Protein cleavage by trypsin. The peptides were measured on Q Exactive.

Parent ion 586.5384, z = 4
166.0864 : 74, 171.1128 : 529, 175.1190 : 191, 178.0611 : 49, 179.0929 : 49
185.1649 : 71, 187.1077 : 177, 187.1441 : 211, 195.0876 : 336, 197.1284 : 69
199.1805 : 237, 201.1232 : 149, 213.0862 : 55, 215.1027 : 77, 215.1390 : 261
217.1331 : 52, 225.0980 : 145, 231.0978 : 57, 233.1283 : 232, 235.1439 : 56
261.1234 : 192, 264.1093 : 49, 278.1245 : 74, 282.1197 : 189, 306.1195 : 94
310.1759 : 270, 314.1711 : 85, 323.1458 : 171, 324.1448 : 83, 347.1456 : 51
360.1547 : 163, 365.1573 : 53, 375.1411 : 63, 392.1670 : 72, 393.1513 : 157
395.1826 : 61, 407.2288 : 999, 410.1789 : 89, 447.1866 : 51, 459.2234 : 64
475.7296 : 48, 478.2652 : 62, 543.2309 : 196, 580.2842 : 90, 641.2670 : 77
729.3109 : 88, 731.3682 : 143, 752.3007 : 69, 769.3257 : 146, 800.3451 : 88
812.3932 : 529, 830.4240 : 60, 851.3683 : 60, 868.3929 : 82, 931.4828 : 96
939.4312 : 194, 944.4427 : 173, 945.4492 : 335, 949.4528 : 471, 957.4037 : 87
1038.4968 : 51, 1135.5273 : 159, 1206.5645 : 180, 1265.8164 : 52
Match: AVQGHSPFDVVAWHGNYAPYK [99%]
Modified residues: none
Calculated monoisotopic mass: 2342.1232 Da
Error: +0.5 ppm
Backbone bonds with an ion: 11 of 20
Stretches of unproven order: A1-V2, Q3-S6, P7-D9, G15-Y17, Y20-K21
Peaks accounted for:
171.1128 → b2
264.1093 → int. GHS-H2O
282.1197 → int. GHS
310.1759 → y2
314.1711 → int. DVV
323.1458 → int. QGH
360.1547 → int. PFD
395.1826 → int. AWH
407.2288 → y3
410.1789 → int. QGHS
447.1866 → int. SPFD
459.2234 → int. PFDV
478.2652 → y4
580.2842 → b6
812.3932 → y7
939.4312 → b9
949.4528 → y8
1038.4968 → b10
1135.5273 → y9
1206.5645 → y10